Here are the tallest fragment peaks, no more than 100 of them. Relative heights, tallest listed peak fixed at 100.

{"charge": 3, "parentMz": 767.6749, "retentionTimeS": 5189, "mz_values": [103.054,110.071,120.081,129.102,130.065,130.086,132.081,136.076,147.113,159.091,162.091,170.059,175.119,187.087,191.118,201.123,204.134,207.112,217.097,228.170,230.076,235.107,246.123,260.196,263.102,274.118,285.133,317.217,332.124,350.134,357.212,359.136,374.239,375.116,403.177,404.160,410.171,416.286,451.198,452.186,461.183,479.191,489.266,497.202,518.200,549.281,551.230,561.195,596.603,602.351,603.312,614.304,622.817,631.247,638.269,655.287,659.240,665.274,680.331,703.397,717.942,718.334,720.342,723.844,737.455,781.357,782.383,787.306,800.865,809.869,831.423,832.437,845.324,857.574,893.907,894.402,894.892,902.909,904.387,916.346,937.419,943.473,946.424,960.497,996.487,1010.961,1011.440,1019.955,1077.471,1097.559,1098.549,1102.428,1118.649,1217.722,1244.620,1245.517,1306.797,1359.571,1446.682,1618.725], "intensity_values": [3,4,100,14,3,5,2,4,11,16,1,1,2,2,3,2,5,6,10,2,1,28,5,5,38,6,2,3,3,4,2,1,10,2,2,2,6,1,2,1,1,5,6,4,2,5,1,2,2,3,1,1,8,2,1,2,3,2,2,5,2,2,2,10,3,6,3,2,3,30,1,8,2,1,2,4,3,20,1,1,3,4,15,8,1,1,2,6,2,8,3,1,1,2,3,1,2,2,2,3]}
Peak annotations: 147.113 (y1), 260.196 (y2), 374.239 (y3), 489.266 (y4), 602.351 (y5), 703.397 (y6), 832.437 (y7), 960.497 (y8), 1097.559 (y9), 549.281 (y9++), 1244.620 (y10), 622.817 (y10++), 680.331 (y11++), 1446.682 (y12), 723.844 (y12++), 781.357 (y13++), 1618.725 (y14), 809.869 (y14++), 902.909 (y15++), 946.424 (y16++), 1019.955 (y17++), 1077.471 (y18++), 263.102 (b2), 410.171 (b3), 497.202 (b4), 129.102 (y1-H2O), 130.086 (y1-NH3), 357.212 (y3-NH3), 943.473 (y8-NH3), 614.304 (y10-NH3++), 800.865 (y14-H2O++), 893.907 (y15-H2O++), 894.402 (y15-NH3++), 937.419 (y16-H2O++), 1010.961 (y17-H2O++), 1011.440 (y17-NH3++), 479.191 (b4-H2O), 665.274 (b5-H2O), 235.107 (a2), 230.076 (int DN), 246.123 (int SW-CO), 274.118 (int SW), 285.133 (int FH), 332.124 (int DFS-H2O), 350.134 (int DFS), 359.136 (int WGD), 375.116 (int GDSD), 110.071 (imm(H)), 120.081 (imm(F)), 159.091 (imm(W))
Rank 1: FDFSWGDSDFHQETLDNLK (99%)
Mods: none
Molecular formula: C104H141N25O35
Error: +0.3 ppm
Explained intensity: 80%
Backbone bonds with an ion: 18 of 18

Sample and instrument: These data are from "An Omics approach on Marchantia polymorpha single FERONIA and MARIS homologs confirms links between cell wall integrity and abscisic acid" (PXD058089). The sample was taken from Marchantia polymorpha. Protein cleavage by trypsin. Fragmentation by HCD; spectra measured on Q Exactive Plus.